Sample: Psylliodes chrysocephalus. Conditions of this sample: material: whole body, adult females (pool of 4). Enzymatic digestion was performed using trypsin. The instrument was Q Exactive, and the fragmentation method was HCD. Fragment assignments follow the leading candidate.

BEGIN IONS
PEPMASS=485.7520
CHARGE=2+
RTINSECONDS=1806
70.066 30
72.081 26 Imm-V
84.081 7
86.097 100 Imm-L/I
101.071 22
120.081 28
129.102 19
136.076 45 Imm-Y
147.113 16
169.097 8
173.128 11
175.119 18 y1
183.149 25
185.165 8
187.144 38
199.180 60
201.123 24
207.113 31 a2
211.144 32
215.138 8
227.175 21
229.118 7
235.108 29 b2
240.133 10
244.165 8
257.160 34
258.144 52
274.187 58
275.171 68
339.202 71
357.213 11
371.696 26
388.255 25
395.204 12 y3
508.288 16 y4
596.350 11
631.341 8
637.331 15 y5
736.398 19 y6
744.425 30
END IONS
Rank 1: YAVEIGYR, almost certain, 99%
PTMs: none | Calculated monoisotopic mass: 969.4920 Da | Intensity explained: 29% | Bonds covered: 5 of 7 | Protein: NADP-dependent oxidoreductase domain-containing protein (PSYICH_LOCUS969, A0A9P0CES4) | Neutral mass: 969.489 Da | Residues the ladder does not order: Y1-A2, G6-Y7